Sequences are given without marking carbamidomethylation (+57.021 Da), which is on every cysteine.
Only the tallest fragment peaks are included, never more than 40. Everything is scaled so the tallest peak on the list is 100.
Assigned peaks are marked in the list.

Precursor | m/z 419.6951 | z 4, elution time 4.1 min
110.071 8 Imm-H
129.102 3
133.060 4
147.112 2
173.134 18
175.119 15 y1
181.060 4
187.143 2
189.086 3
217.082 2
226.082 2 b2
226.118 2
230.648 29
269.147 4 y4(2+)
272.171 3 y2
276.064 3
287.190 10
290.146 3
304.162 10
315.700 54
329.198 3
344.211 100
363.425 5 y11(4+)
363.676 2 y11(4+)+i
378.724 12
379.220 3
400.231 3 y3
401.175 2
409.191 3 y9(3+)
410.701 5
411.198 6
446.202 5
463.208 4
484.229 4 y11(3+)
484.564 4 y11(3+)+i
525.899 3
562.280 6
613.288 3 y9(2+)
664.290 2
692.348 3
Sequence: [Gln->pyro-Glu]-QNPQHHYNHHQPR
How sure: fairly high, 90%
Other possibilities: none
Chemical formula: C72H98N28O20
Monoisotopic mass: 1674.7512 Da
Precursor mass error: +0.0 ppm
Intensity explained: 16%
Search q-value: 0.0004
Organism: Scophthalmus maximus
Observed mass: 1674.751 Da
Order not shown by the fragments: Q1-N2, P3-Q4, H5-H9

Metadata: The specimen is from Scophthalmus maximus. Sample conditions: material: liver lipid droplets; time: 48 hours post-injection; treatment: PBS injection (control). Digestion was done with trypsin. Spectra were acquired by HCD fragmentation; the instrument was Q Exactive HF.